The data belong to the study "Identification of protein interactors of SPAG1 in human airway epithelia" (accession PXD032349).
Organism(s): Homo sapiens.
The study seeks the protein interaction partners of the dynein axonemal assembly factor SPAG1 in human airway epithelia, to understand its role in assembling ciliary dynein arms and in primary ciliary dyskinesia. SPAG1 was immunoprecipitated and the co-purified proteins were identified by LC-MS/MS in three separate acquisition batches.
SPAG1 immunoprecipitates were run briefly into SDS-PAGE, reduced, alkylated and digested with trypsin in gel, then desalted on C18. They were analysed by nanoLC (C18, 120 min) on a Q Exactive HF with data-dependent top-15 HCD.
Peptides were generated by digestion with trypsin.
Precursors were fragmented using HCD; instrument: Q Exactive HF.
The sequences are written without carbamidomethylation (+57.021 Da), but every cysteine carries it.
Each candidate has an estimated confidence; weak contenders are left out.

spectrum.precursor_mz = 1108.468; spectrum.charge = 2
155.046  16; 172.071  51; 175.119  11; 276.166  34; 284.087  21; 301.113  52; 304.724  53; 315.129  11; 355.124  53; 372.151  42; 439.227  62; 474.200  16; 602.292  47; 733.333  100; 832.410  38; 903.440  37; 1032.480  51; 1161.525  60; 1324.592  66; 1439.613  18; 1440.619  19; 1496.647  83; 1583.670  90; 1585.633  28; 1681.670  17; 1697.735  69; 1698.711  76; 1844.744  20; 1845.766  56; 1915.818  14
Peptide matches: {"GNEAFNSGDYEEAVMYYTR": "very high"}
PTMs: none
Formula: C96H134N24O35S
Calculated mass: 2214.9164 Da
Intensity explained: 74%
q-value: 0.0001
Taxon: Homo sapiens
Observed mass: 2214.921 Da
Annotated peaks: {"b2-NH3": 155.046, "b2": 172.071, "y1": 175.119, "y2": 276.166, "b3-NH3": 284.087, "b3": 301.113, "NEA internal": 315.129, "b4-NH3": 355.124, "b4": 372.151, "y3": 439.227, "y4": 602.292, "y5": 733.333, "y6": 832.410, "y7": 903.440, "y8": 1032.480, "y9": 1161.525, "y10": 1324.592, "y11": 1439.613, "y11 isotope": 1440.619, "y12": 1496.647, "y13": 1583.670, "y16": 1915.818}